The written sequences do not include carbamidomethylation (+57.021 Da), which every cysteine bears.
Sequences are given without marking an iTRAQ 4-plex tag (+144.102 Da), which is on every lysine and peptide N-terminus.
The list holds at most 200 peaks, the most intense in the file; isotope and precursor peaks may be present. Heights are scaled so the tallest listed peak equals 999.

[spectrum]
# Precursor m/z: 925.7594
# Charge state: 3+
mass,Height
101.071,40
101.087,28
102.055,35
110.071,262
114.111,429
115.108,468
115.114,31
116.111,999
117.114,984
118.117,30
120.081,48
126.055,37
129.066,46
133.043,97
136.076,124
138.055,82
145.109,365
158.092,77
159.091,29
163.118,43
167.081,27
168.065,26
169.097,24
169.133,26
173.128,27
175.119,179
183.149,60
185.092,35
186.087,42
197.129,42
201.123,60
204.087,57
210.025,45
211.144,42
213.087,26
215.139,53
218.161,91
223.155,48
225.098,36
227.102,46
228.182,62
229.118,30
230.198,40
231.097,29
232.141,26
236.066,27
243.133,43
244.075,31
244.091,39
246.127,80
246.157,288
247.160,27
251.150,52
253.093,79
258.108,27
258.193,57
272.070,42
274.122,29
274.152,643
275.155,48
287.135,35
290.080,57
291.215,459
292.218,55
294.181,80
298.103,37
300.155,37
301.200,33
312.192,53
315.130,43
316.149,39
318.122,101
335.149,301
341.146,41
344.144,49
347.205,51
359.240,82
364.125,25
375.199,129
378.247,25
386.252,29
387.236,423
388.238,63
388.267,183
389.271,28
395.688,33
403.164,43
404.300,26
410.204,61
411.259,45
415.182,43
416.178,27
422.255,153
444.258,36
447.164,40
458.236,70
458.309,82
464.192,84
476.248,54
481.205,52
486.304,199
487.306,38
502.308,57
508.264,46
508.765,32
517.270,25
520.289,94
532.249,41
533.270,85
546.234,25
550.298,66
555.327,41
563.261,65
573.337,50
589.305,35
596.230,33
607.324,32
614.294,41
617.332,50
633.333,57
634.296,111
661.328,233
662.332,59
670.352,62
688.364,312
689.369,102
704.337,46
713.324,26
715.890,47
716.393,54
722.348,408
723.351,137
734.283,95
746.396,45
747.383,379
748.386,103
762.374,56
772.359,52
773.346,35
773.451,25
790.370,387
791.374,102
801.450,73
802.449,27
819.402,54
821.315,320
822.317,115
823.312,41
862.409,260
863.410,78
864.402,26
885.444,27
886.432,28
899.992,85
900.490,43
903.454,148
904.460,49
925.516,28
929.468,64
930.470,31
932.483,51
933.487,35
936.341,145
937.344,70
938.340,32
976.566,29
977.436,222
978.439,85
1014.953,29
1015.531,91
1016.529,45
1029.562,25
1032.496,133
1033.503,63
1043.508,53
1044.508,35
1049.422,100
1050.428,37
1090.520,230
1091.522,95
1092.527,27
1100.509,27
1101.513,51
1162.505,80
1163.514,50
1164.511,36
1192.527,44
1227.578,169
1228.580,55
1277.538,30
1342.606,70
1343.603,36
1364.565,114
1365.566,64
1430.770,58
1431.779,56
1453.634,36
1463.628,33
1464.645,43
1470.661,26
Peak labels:
y1 175.119
y2 335.149
y3 464.192
y4 563.261
y5 634.296
y6 747.383
y7 862.409
y8 977.436
y9 1090.520
y10 1227.578
y10²⁺ 614.294
y11 1342.606
y12 1470.661
b1 246.157
b2 375.199
b3 476.248
b4 533.270
b5 661.328
b6 790.370
b7 903.454
b8 1032.496
b9 1192.527
b16²⁺ 1014.953
y1-NH3 158.092
y2-NH3 318.122
y3-NH3 447.164
y4-NH3 546.234
y12-NH3 1453.634
b3-H2O 458.236
b6-H2O 772.359
b6-NH3 773.346
b7-H2O 885.444
b7-NH3 886.432
a1 218.161
a2 347.205
a5 633.333
a6 762.374
internal-TGQ 287.135
internal-DLA 300.155
internal-GQE 315.130
internal-LDD 344.144
internal-LEC 403.164
internal-DDLA 415.182
internal-ETGQ 416.178
internal-DHLD 481.205
Imm-Q 101.071
Imm-E 102.055
Imm-H 110.071
Imm-C(cam) 133.043
cleaved tag 145.109
reporter 114.111
reporter 115.108
reporter 115.114
reporter 116.111
reporter 117.114
reporter iso1 118.117
b1 iso1 247.160
b5 iso1 662.332
y6 iso1 748.386
b6 iso1 791.374
y7 iso1 863.410
b7 iso1 904.460
y8 iso1 978.439
b8 iso1 1033.503
y9 iso1 1091.522
y9 iso2 1092.527
y10 iso1 1228.580
y11 iso1 1343.603
Call: TETGQELECLQDHLDDLAVECR - confident
Calculated mass: 2774.2609 Da; Mass error: -1.6 ppm; Intensity explained: 50%; Organism: Mus musculus

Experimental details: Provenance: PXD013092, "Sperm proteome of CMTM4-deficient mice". The sample derives from Mus musculus. Sample details: material: sperm; itraq mix: Cmtm4 knockout and wild type. Digested with trypsin. The experiment used Q Exactive as its mass spectrometer.